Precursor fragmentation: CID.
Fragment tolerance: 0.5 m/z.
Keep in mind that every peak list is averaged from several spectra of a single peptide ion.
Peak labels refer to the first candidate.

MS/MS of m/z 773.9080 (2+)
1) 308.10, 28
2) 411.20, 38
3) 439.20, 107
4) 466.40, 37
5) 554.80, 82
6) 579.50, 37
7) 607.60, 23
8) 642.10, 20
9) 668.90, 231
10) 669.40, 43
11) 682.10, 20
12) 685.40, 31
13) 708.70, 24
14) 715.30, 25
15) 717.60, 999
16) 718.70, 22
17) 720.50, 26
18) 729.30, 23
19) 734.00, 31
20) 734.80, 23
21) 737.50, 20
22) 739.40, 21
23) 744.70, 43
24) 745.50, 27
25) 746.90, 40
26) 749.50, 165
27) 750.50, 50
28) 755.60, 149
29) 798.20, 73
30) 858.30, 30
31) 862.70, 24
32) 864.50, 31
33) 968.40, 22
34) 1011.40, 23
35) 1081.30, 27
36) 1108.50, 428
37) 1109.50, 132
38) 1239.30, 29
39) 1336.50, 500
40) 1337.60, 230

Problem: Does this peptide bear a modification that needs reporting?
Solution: Negative.

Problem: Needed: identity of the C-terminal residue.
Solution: R, arginine.

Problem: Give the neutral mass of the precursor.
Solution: Multiplying (m/z − 1.00728) by 2 gives a neutral mass of 1545.801 Da.

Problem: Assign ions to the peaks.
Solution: b3 308.10; a4 411.20; b4 439.20; y4 466.40; y10(2+) 554.80; y5 579.50; y12(2+) 668.90; y13(2+) 717.60; y7 749.50; y7 M+1 750.50; b7 798.20; y8 864.50; b9 968.40; y9 1011.40; y10 1108.50; y10 M+1 1109.50; y12 1336.50; y12 M+1 1337.60

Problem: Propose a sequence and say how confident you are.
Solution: LPPMPFDGILFGSR - 99%